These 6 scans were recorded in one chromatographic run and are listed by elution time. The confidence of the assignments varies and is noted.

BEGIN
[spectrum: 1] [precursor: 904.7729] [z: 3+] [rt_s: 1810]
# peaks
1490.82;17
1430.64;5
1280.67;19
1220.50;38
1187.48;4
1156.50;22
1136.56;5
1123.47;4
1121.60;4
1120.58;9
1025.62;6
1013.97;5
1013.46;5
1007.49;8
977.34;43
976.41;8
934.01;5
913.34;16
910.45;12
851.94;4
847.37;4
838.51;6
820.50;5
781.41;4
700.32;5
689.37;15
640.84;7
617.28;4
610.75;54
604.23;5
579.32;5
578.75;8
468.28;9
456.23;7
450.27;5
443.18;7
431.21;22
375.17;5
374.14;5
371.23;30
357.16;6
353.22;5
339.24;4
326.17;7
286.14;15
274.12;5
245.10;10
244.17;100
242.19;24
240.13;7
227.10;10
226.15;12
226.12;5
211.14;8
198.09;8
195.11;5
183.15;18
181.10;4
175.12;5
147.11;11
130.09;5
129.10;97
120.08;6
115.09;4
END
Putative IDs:
  IKEPIKEPSEEPLPM(+15.99)ETEEEDPK via the M+2 peak [0.99]
Cleavages seen: 12 of 22
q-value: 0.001
Ion assignments: 129.10 (y1-H2O), 130.09 (y1-NH3), 147.11 (y1), 183.15 (internal PI-CO), 211.14 (internal PI), 226.15 (y2-H2O), 227.10 (internal EP), 242.19 (b2), 244.17 (y2), 245.10 (internal PM(+15.99)), 339.24 (internal PIK), 353.22 (b3-H2O), 371.23 (b3), 374.14 (internal PM(+15.99)E), 443.18 (internal EPSE), 450.27 (b4-H2O), 468.28 (b4), 578.75 (y10-CH4SO++), 604.23 (internal PM(+15.99)ETE), 610.75 (y10++), 617.28 (y5), 640.84 (b11++), 689.37 (b12++), 820.50 (b7-H2O), 838.51 (b7), 847.37 (y7), 976.41 (y8), 1156.50 (y10-CH4SO), 1220.50 (y10), 1280.67 (b11), 1430.64 (y12), 1490.82 (b13)

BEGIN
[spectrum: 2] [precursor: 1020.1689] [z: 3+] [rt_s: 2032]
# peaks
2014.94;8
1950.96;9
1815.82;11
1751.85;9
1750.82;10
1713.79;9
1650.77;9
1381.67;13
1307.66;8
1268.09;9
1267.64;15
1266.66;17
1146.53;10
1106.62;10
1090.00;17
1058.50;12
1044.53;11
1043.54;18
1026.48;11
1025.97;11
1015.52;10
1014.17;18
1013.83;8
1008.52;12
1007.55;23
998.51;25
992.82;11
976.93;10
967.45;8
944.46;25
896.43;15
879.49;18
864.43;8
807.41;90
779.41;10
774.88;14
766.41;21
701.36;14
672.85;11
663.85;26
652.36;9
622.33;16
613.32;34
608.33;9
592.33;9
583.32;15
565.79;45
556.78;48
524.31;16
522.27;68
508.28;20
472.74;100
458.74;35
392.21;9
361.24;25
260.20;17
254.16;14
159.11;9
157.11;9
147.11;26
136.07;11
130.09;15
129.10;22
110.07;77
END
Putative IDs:
  RPTVESHHVSITGM(+15.99)QDC(+57.02)VQLNQYTLK via the M+1 peak [0.99]
Cleavages seen: 21 of 25
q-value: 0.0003
Ion assignments: 110.07 (immonium H), 129.10 (y1-H2O), 130.09 (y1-NH3), 136.07 (immonium Y), 147.11 (y1), 254.16 (b2), 260.20 (y2), 361.24 (y3), 472.74 (b8++), 522.27 (b9++), 524.31 (y4), 556.78 (b10-H2O++), 565.79 (b10++), 583.32 (b5), 613.32 (b11-H2O++), 622.33 (b11++), 652.36 (y5), 663.85 (b12-H2O++), 672.85 (b12++), 701.36 (b13++), 766.41 (y6), 774.88 (b14++), 779.41 (a7), 807.41 (b7), 879.49 (y7), 896.43 (b16++), 944.46 (b8), 1007.55 (y8), 1013.83 (precursor-H2O+++), 1014.17 (precursor-NH3+++), 1025.97 (b18++), 1043.54 (b9), 1090.00 (b19++), 1106.62 (y9), 1146.53 (b20++), 1266.66 (y10), 1381.67 (y11), 1713.79 (y14), 1950.96 (y17-CH4SO), 2014.94 (y17)

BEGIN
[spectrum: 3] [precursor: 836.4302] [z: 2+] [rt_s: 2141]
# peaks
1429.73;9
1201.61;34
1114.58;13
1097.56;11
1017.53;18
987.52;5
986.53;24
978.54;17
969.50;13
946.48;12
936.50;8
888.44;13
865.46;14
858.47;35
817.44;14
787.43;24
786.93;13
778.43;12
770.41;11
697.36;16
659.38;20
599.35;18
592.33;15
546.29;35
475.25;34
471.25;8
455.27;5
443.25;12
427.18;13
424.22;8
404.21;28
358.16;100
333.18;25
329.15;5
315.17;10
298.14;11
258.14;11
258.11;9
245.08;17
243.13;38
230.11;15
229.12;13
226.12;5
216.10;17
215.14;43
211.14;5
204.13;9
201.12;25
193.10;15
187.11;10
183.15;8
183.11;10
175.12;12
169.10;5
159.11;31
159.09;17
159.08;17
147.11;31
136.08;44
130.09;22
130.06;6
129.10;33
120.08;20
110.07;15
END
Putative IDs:
  IEDLSQQAQLAAAE(+57.02)K [0.70]
Ion assignments: 129.10 (y1-H2O), 130.09 (y1-NH3), 147.11 (y1), 183.11 (internal LS-H2O), 201.12 (internal LS), 215.14 (a2), 216.10 (internal SQ), 229.12 (internal DL), 230.11 (internal AE(+57.02)-CO), 243.13 (b2), 245.08 (internal ED), 258.11 (internal AE(+57.02)), 315.17 (y2-H2O), 329.15 (internal AAE(+57.02)), 333.18 (y2), 358.16 (b3), 404.21 (y3), 443.25 (a4), 471.25 (b4), 475.25 (y4), 546.29 (y5), 659.38 (y6), 787.43 (y7), 858.47 (y8), 969.50 (y9-NH3), 986.53 (y9), 1097.56 (y10-NH3), 1114.58 (y10), 1201.61 (y11), 1429.73 (y13)

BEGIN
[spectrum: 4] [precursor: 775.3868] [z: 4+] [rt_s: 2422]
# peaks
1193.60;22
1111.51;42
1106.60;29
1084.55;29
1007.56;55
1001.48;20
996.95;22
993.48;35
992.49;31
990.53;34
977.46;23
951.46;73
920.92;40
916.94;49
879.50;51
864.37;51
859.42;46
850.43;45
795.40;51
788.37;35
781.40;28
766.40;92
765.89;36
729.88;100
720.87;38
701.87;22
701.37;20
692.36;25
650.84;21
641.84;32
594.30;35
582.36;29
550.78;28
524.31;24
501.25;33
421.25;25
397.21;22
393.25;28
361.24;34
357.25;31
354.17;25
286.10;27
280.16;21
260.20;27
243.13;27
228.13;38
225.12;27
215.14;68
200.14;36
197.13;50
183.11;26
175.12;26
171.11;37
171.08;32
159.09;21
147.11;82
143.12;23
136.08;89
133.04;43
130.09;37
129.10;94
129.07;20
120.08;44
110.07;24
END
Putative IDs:
  RPTVESHH(+57.02)VSITGMQDC(+57.02)VQLNQYTLK [0.30]
  RPTVESH(+57.02)HVSITGMQDC(+57.02)VQLNQYTLK [0.30]
  RPTVE(+57.02)SHHVSITGMQDC(+57.02)VQLNQYTLK [0.10]
Positional isomers that this scan does not fully resolve.
Ion assignments (top candidate): 110.07 (immonium H), 129.10 (y1-H2O), 130.09 (y1-NH3), 133.04 (immonium C(cam)), 136.08 (immonium Y), 147.11 (y1), 197.13 (internal IT-H2O), 200.14 (internal VQ-CO), 215.14 (internal IT), 228.13 (internal VQ), 260.20 (y2), 361.24 (y3), 501.25 (b8++), 524.31 (y4), 550.78 (b9++), 594.30 (b10++), 641.84 (b11-H2O++), 650.84 (b11++), 692.36 (b12-H2O++), 701.37 (b12++), 701.87 (b12++ isotope), 720.87 (b13-H2O++), 729.88 (b13++), 766.40 (y6), 795.40 (b14++), 850.43 (b15-H2O++), 859.42 (b15++), 879.50 (y7), 916.94 (b16++), 990.53 (y8-NH3), 996.95 (b17++), 1001.48 (b8), 1007.56 (y8)

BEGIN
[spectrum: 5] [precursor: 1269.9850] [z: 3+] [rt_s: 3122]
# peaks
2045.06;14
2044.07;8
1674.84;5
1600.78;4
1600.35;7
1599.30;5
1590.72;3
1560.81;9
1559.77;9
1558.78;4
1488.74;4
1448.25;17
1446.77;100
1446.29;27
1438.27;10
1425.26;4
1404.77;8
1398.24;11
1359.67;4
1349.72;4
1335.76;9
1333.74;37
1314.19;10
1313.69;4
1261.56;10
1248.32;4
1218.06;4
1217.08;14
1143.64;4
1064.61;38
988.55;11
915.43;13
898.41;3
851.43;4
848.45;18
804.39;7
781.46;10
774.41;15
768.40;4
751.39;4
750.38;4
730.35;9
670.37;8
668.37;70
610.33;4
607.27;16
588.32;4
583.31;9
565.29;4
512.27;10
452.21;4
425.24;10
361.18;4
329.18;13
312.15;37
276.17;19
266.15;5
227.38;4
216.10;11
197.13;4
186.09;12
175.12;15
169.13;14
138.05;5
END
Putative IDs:
  GQPVDLSAM(+15.99)PPAPEDLKPQQ(+0.98)ASQAPTAPSVIPPAVER via the M+1 peak [0.35]
  GQPVDLSAM(+15.99)PPAPEDLKPQ(+0.98)QASQAPTAPSVIPPAVER via the M+1 peak [0.30]
  GQPVDLSAM(+15.99)PPAPEDLKPQQASQ(+0.98)APTAPSVIPPAVER via the M+1 peak [0.25]
Ion assignments (top candidate): 169.13 (internal PV-CO), 175.12 (y1), 186.09 (b2), 197.13 (internal PV), 216.10 (internal SQ), 266.15 (internal PPA), 312.15 (internal PVD), 425.24 (internal PVDL), 512.27 (internal PVDLS), 583.31 (internal PEDLK), 607.27 (internal PPAPED), 610.33 (b6), 668.37 (y6), 750.38 (b8-H2O), 751.39 (b8-H2O isotope), 768.40 (b8), 781.46 (y7), 851.43 (b9-CH4SO), 898.41 (b9-NH3), 915.43 (b9), 1064.61 (y10), 1143.64 (y22++), 1248.32 (precursor-CH4SO+++), 1314.19 (y25++), 1333.74 (y13), 1349.72 (y26++), 1398.24 (y27++), 1404.77 (y14), 1438.27 (y28-NH3++), 1446.77 (y28++), 1599.30 (y31++), 2045.06 (y20)

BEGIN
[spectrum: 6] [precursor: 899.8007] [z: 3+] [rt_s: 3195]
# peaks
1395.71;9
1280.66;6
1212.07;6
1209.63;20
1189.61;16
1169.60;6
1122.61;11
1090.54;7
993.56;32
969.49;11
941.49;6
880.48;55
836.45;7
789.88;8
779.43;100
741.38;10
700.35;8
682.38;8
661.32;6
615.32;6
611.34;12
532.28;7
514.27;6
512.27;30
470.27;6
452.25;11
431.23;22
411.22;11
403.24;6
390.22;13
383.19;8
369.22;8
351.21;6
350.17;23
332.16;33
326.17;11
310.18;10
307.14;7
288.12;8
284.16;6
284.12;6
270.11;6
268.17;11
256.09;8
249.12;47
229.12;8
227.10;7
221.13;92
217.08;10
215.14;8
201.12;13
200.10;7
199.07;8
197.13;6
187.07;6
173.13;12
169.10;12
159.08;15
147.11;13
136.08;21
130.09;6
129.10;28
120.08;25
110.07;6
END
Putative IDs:
  TFTVTEK(+57.02)PEVIDASELTPAVTTYK [0.40]
  TFTVTEKPE(+57.02)VIDASELTPAVTTYK [0.30]
Positional isomers that this scan does not fully resolve.
Ion assignments (top candidate): 120.08 (immonium F), 129.10 (y1-H2O), 130.09 (y1-NH3), 136.08 (immonium Y), 147.11 (y1), 159.08 (internal AS), 169.10 (internal PA), 173.13 (internal TV-CO), 187.07 (internal DA), 197.13 (internal LT-H2O), 199.07 (internal SE-H2O), 201.12 (internal TV), 215.14 (internal LT), 217.08 (internal SE), 221.13 (a2), 227.10 (internal PE), 229.12 (internal EV), 249.12 (b2), 268.17 (internal PAV), 270.11 (internal ASE-H2O), 288.12 (internal ASE), 310.18 (y2), 326.17 (internal PEV), 332.16 (b3-H2O), 350.17 (b3), 369.22 (internal TPAV), 390.22 (y7++), 411.22 (y3), 431.23 (b4-H2O), 512.27 (y4), 532.28 (b5-H2O), 611.34 (y5), 661.32 (b6-H2O), 682.38 (y6), 700.35 (b12-H2O++), 779.43 (y7), 880.48 (y8), 993.56 (y9), 1090.54 (b9), 1122.61 (y10), 1189.61 (b10), 1209.63 (y11), 1280.66 (y12), 1395.71 (y13)

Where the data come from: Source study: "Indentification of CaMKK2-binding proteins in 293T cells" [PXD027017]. The sample under study is from Homo sapiens. The sample: strain: HEK293T; material: cells; genotype: overexpression of Flag-CaMKK2; treatment: pull-down with bait Flag-CaMKK2; extract: anti-Flag immunoprecipitate. The proteins were cleaved with trypsin. Tandem mass spectra were obtained on Q Exactive by means of HCD fragmentation.